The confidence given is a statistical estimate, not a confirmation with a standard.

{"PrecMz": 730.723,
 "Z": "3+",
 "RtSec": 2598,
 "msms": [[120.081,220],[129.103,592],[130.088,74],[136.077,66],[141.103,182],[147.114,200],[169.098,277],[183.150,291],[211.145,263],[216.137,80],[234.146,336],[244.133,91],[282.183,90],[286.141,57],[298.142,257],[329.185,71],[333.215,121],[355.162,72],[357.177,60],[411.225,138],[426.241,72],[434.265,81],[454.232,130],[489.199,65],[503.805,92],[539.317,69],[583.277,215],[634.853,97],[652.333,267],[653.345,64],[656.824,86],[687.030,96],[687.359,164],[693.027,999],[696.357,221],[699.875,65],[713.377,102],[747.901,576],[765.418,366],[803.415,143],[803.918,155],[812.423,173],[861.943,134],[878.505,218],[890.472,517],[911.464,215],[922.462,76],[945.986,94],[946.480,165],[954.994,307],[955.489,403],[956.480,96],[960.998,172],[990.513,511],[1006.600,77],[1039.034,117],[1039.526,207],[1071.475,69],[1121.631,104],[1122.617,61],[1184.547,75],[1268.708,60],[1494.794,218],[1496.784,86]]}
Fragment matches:
147.11 y1
234.15 y2
333.22 y3
434.27 y4
652.33 y6
765.42 y7
878.51 y8
1006.60 y9
503.81 y9^2
1121.63 y10
1268.71 y11
634.85 y11^2
1494.79 y13
747.90 y13^2
812.42 y14^2
861.94 y15^2
890.47 y16^2
954.99 y17^2
990.51 y18^2
1039.03 y19^2
693.03 y19^3
211.15 b2
282.18 b3
411.23 b4
696.36 b7
922.46 b9
1184.55 b11
656.82 b12^2
713.38 b13^2
129.10 y1-H2O
130.09 y1-NH3
216.14 y2-H2O
803.42 y14-H2O^2
803.92 y14-NH3^2
945.99 y17-H2O^2
946.48 y17-NH3^2
183.15 a2
141.10 internal-PA-CO
169.10 internal-PA
244.13 internal-DK
286.14 internal-EGV
298.14 internal-PAE
355.16 internal-PAEG
357.18 internal-AEGV
454.23 internal-PAEGV
489.20 internal-PEFD
583.28 internal-PAEGVE
120.08 immonium F
955.49 y17^2+i
1039.53 y19^2+i
Peptide matches:
- LPAEGVEPEFDKLLSMTVSK - very high
Mods: none
Theoretical neutral mass: 2189.1290 Da
Measured neutral mass: 2189.147 Da
Stretches of unproven order: P8-E9, S15-M16

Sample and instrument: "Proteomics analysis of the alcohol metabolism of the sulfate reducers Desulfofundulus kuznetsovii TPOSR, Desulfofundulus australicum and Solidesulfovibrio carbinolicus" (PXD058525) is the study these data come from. The sample: material: cells; genotype: wild type; treatment: electron donor: methanol; dose: 20 mM; medium: sulfate basal medium with cobalt and vitamin B12; time: mid-exponential phase. The digesting enzyme was trypsin. Precursors were fragmented using HCD; instrument: Orbitrap Exploris 480.